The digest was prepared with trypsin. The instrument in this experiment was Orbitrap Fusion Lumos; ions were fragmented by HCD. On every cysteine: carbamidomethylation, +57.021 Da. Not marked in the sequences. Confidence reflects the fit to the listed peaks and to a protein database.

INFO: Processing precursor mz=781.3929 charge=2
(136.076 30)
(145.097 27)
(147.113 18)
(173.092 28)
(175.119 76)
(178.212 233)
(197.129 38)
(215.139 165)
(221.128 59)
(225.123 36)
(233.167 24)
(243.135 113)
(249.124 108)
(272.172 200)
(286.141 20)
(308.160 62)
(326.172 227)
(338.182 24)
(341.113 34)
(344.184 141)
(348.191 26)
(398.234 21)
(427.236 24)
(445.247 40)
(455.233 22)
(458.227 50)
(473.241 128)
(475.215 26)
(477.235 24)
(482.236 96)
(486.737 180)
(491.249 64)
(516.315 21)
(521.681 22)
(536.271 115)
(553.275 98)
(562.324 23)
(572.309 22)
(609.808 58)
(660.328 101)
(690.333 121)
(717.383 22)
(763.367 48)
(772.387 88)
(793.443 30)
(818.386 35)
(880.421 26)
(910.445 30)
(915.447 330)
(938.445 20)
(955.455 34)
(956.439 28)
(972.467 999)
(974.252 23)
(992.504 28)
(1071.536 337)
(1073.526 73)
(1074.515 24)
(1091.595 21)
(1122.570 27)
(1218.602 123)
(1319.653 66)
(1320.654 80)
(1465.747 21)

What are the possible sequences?
* ELTFVGPQHAGSYR (99%)

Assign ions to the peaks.
175.119 y1, 338.182 y2, 482.236 y4, 553.275 y5, 690.333 y6, 818.386 y7, 915.447 y8, 458.227 y8^2, 972.467 y9, 486.737 y9^2, 1071.536 y10, 536.271 y10^2, 1218.602 y11, 609.808 y11^2, 1319.653 y12, 660.328 y12^2, 243.135 b2, 344.184 b3, 491.249 b4, 225.123 b2-H2O, 326.172 b3-H2O, 473.241 b4-H2O, 572.309 b5-H2O, 215.139 a2, 772.387 prec-H2O^2, 221.128 int TF-CO, 249.124 int TF, 348.191 int TFV, 136.076 imm(Y), 1320.654 y12 iso1

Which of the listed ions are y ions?
y1, y2, y4, y5, y6, y7, y8, y9, y10, y11 and y12.

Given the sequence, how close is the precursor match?
The m/z calculates to 781.3915, so the error is +1.8 ppm.

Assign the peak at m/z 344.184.
The annotation at m/z 344.184 is b3, which stands for the first 3 residues (ELT), charge 1+.